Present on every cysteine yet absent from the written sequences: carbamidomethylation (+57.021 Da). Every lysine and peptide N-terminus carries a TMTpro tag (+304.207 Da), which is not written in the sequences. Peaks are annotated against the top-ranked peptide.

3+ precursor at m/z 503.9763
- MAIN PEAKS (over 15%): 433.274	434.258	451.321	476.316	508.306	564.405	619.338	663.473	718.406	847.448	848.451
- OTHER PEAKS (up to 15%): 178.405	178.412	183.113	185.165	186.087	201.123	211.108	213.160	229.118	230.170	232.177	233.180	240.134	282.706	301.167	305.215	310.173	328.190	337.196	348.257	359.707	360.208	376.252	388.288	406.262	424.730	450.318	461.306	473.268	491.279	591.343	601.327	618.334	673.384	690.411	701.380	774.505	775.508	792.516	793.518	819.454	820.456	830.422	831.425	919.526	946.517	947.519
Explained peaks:
ion	m/z
y1	451.321
y2	564.405
y2++	282.706
y3	663.473
y4	792.516
b1	434.258
b2	491.279
b3	619.338
b4	718.406
b5	847.448
b6	946.517
y4-H2O	774.505
b2-H2O	473.268
b3-H2O	601.327
b4-NH3	701.380
b5-NH3	830.422
a1	406.262
a3	591.343
a4	690.411
a5	819.454
VL-CO internal	185.165
GQ internal	186.087
VE-CO internal	201.123
VE-H2O internal	211.108
VL internal	213.160
VE internal	229.118
VEV internal	328.190
cleaved tag	305.215
Peptide: EGQVEVLK
Posterior probability: 0.99
Alternative assignments: none close
Error: +0.7 ppm
Intensity explained: 64%
Precursor neutral mass: 1508.907 Da

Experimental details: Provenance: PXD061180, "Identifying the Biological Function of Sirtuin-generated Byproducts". The sample analysed here came from Homo sapiens. Conditions of this sample: strain: HCT116; material: cell lysate; extract: soluble fraction after 48-58 °C heat gradient; multiplexed treatments: water control, O-acetyl-ADP-ribose, ADP-ribose, nicotinamide, NAD, AMP (1 mM each). Cleaved with trypsin. Acquired on Orbitrap Fusion Lumos with HCD.